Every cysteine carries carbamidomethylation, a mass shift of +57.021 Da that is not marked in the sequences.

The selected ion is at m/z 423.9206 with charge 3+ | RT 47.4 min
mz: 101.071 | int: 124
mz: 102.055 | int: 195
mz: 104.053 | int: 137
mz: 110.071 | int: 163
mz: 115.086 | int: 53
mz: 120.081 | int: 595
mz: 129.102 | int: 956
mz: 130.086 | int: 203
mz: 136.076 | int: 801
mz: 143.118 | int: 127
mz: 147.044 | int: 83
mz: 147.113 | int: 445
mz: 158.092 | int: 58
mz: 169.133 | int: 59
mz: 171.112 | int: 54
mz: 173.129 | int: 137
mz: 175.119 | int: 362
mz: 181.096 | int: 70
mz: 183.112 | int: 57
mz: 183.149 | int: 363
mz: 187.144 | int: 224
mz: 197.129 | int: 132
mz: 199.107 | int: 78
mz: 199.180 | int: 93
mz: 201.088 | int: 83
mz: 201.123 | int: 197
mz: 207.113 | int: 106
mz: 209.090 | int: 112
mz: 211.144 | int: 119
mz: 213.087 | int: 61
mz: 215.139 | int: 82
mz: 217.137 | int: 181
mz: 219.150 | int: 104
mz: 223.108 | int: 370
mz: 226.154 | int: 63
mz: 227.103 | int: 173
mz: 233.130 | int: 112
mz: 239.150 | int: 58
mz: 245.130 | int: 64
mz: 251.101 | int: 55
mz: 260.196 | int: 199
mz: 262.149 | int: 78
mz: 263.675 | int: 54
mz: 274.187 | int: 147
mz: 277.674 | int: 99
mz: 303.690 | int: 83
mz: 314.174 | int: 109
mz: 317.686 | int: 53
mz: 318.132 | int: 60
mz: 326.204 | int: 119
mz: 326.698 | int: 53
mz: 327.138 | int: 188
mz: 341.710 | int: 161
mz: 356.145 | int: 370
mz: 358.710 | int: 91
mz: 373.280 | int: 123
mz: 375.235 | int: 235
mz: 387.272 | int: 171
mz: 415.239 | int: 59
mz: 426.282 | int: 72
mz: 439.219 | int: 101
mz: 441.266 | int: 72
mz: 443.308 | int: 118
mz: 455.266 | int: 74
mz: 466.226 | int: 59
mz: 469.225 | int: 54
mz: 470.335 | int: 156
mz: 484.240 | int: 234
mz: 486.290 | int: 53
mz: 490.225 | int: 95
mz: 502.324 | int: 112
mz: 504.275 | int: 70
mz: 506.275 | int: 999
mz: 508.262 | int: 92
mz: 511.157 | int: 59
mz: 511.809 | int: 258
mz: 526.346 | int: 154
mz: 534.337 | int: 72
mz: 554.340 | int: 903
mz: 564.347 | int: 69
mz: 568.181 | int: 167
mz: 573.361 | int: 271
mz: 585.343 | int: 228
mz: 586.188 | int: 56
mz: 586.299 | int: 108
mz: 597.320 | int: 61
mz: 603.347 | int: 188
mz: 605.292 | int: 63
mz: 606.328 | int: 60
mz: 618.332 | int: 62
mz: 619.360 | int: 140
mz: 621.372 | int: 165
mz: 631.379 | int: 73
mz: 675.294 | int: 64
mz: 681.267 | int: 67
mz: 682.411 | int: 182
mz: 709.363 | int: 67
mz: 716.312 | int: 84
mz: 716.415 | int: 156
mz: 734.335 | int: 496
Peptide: VRIGQPIMSIR
Assignment confidence: 0.99
Formula: C55H100N18O14S
Monoisotopic mass: 1268.7387 Da
Intensity explained: 27%
Bond coverage: 6 of 10
From protein: Large ribosomal subunit protein uL16 (100120189, A0A7M7GGK3)
Residues: 129-139
Annotated peaks: 175.119 -> y1; 375.235 -> y3; 506.275 -> y4; 619.360 -> y5; 716.415 -> y6; 358.710 -> y6++; 426.282 -> b4; 554.340 -> b5; 277.674 -> b5++; 326.204 -> b6++; 158.092 -> y1-NH3; 245.130 -> y4-NH3++; 239.150 -> b2-NH3; 120.081 -> b2-NH3++; 317.686 -> b6-NH3++; 526.346 -> a5; 101.071 -> imm(Q); 104.053 -> imm(M)

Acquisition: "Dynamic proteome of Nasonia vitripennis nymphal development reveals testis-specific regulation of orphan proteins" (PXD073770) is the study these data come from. Source organism: Nasonia vitripennis. Proteins were subjected to digestion with trypsin. The data come from Q Exactive HF.